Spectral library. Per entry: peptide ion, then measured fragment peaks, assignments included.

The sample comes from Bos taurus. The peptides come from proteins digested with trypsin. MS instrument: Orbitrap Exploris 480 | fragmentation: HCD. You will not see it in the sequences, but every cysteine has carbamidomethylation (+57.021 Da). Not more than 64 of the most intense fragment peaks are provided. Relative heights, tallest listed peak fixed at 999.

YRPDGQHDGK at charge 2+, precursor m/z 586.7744
110.071 | 896 [imm. H]
112.087 | 103 [imm. R-NH3]
127.086 | 106
129.102 | 876 [y1-H2O+]
130.050 | 147
130.086 | 205 [y1-NH3+]
136.075 | 358 [imm. Y]
147.076 | 319
147.113 | 435 [y1+]
155.082 | 122
175.119 | 169
186.123 | 164 [y2-H2O+]
204.134 | 999 [y2+]
216.098 | 105
241.082 | 166
242.186 | 172
244.165 | 548
253.092 | 278 [HD internal]
257.124 | 179
258.108 | 203
261.156 | 87
301.150 | 111 [y3-H2O+]
303.145 | 753 [b2-NH3+]
318.177 | 223
319.161 | 508 [y3+]
320.171 | 397 [b2+]
369.140 | 104
372.204 | 124
373.208 | 451
405.187 | 117
413.700 | 386
427.697 | 243 [b7++]
428.250 | 261
438.171 | 94 [DGQH internal]
449.218 | 147
450.232 | 90
456.219 | 243 [y4+]
476.698 | 96 [b8-NH3++]
482.183 | 116
485.212 | 990 [b8++]
513.722 | 348 [b9++]
522.727 | 268
532.251 | 671 [b4+]
568.309 | 144
568.766 | 133
569.258 | 116
569.310 | 148
577.769 | 669 [p-H2O++]
589.274 | 126 [b5+]
641.299 | 287 [y6+]
650.251 | 176 [PDGQHD internal]
672.331 | 306
689.334 | 315 [a6+]
717.331 | 869 [b6+]
743.403 | 174
771.399 | 256
826.394 | 348
835.367 | 153 [y8-H2O+]
853.378 | 568 [y8+]
871.465 | 128
899.459 | 378
969.416 | 753 [b8+]
1027.537 | 122
1044.449 | 192
Confidence: confident